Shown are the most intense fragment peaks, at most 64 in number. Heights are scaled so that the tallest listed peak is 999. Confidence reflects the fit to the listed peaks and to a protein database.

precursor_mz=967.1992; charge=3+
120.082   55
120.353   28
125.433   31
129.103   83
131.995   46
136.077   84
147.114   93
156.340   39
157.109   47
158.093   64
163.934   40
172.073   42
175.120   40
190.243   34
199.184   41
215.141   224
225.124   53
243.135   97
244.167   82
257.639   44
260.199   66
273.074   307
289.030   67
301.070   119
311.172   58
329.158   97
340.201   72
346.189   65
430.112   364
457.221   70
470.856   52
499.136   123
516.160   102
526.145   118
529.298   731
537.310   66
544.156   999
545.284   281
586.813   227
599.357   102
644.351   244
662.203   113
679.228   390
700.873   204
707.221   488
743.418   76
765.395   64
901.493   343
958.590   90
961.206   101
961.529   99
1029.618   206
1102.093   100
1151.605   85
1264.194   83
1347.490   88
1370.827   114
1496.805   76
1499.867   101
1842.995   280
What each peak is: 175.120 = y(1), 346.189 = y(4), 545.284 = y(6), 644.351 = y(7), 743.418 = y(8), 901.493 = y(10), 529.298 = y(11)++, 586.813 = y(12)++, 700.873 = y(14)++, 765.395 = y(15)++, 243.135 = b(2), 599.357 = b(5), 958.590 = b(8), 1029.618 = b(9), 1370.827 = b(12), 1499.867 = b(13), 1842.995 = b(16), 157.109 = y(1)-H2O, 158.093 = y(1)-NH3, 329.158 = y(4)-NH3, 457.221 = y(5)-NH3, 1264.194 = y(24)-NH3++, 225.124 = b(2)-H2O, 215.141 = a(2), 961.206 = precursor-H2O+++, 961.529 = precursor-NH3+++, 172.073 = internal GGG, 120.082 = imm(F)
Call: ELLSRVFLALVEEVEDRGTVVAQGGGR [firm, 99%]
Chemical formula: C126H211N37O41; Calculated mass: 2898.5563 Da; Intensity explained: 48%; Backbone bonds with an ion: 14 of 26; Source protein: Protein unc-45 homolog A (UNC45A, Q9H3U1); Residues the ladder does not order: E1-L2, L3-R5, V6-L8, L10-E12, V14-E15, G18-T19, A22-Q23

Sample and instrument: The origin of the sample is Homo sapiens. The protease used was trypsin. Spectra were acquired by HCD fragmentation.